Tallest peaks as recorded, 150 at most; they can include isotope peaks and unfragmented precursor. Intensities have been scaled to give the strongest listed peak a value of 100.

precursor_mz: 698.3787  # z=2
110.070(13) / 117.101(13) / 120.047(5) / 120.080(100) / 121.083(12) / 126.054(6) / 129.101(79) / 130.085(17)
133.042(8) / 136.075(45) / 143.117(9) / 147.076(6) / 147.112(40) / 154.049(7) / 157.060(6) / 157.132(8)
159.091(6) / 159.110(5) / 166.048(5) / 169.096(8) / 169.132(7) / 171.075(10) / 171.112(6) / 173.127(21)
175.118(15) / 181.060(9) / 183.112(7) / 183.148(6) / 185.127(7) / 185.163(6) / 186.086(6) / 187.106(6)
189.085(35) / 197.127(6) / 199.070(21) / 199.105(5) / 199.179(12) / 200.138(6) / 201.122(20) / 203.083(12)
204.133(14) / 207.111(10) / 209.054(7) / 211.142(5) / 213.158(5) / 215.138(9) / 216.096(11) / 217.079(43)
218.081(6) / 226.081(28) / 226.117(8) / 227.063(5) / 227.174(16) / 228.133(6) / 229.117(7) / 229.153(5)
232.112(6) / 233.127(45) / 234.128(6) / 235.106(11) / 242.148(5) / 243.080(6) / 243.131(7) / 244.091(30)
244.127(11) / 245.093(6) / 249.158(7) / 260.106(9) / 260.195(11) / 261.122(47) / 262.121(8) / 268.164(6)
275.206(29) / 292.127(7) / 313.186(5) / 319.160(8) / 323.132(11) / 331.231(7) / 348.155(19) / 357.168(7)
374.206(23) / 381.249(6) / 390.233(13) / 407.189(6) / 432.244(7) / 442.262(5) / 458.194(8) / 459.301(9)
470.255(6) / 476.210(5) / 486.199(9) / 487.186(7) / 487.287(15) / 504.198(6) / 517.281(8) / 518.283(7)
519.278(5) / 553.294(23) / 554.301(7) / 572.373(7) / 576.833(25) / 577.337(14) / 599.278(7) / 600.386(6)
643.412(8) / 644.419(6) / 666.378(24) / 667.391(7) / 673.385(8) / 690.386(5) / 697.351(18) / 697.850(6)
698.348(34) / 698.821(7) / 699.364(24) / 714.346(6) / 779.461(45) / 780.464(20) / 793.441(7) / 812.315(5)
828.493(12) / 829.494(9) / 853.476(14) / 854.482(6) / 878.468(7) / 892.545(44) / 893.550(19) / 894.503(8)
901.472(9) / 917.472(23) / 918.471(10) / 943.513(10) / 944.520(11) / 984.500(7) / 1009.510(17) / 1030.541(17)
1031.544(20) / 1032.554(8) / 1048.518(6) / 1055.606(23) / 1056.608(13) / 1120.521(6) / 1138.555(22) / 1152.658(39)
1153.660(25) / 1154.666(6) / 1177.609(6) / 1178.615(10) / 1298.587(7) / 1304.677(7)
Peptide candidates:
* ENPYILIYDKK | 0.99
Molecular formula: C66H102N14O19
Explained intensity: 35%
Backbone bonds with an ion: 9 of 10
Residues whose order the peaks leave open: E1-N2
Ion assignments:
129.101 y1-H2O
130.085 y1-NH3
136.075 imm. Y
147.112 y1
216.096 a2
226.081 b2-H2O
227.063 b2-NH3
244.091 b2
245.093 b2 iso1
275.206 y2
323.132 b3-H2O
374.206 internal-PYI
390.233 y3
407.189 internal-YDK
486.199 b4-H2O
487.287 internal-PYIL
553.294 y4
554.301 y4 iso1
576.833 y9²⁺
577.337 y9²⁺ iso1
599.278 b5-H2O
666.378 y5
779.461 y6
780.464 y6 iso1
892.545 y7
893.550 y7 iso1
1055.606 y8
1056.608 y8 iso1
1152.658 y9
1153.660 y9 iso1
1154.666 y9 iso2

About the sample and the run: Recorded for this sample: organism: human gut metagenome; material: feces (ex vivo cultured gut microbiota). Enzymatic digestion was performed using trypsin. These are HCD spectra acquired on Orbitrap Exploris 480.